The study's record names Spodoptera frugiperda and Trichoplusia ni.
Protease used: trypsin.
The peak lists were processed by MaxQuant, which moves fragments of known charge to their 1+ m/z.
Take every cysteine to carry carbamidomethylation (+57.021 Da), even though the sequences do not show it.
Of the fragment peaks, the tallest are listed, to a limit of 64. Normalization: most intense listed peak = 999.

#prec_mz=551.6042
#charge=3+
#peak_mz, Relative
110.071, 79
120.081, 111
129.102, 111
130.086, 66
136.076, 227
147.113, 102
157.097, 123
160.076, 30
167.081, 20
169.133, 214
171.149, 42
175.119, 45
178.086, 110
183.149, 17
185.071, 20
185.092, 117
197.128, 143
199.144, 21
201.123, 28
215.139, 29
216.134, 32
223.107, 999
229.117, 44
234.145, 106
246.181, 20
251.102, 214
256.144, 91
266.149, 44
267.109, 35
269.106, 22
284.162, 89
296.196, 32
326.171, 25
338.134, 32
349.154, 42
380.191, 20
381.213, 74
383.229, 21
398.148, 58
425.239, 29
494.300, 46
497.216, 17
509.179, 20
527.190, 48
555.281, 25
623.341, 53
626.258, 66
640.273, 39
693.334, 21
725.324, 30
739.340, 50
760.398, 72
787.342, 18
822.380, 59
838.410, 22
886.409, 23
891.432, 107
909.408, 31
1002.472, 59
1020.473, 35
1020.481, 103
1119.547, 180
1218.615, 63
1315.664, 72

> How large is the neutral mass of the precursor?
The expression (m/z − 1.00728) × 3 evaluates to 1651.791 Da.

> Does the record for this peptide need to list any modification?
Nope.

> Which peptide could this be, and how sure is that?
SYSPVVEMHEIFSK [very strong, 99%]

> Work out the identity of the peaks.
imm H = 110.07, imm F = 120.08, y1-H2O = 129.10, y1-NH3 = 130.09, imm Y = 136.08, y1 = 147.11, internal SP-CO = 157.10, internal SP-H2O = 167.08, internal PV-CO = 169.13, internal VV-CO = 171.15, internal SP = 185.09, internal PV = 197.13, internal VV = 199.14, internal VE-CO = 201.12, y2-H2O = 216.13, a2 = 223.11, internal VE = 229.12, y2 = 234.15, b2 = 251.10, internal SPV-H2O = 266.15, internal HE = 267.11, internal MH = 269.11, internal SPV = 284.16, internal PVV = 296.20, b3 = 338.13, internal HEI = 380.19, y3 = 381.21, internal SPVV = 383.23, internal EMH = 398.15, internal PVVE = 425.24, y4 = 494.30, internal VEMH = 497.22, internal EMHE = 527.19, y5 = 623.34, y12-NH3^2+ = 693.33, y6 = 760.40, y7 = 891.43, y8-H2O = 1002.47, y8 = 1020.48, y9 = 1119.55, y10 = 1218.62, y11 = 1315.66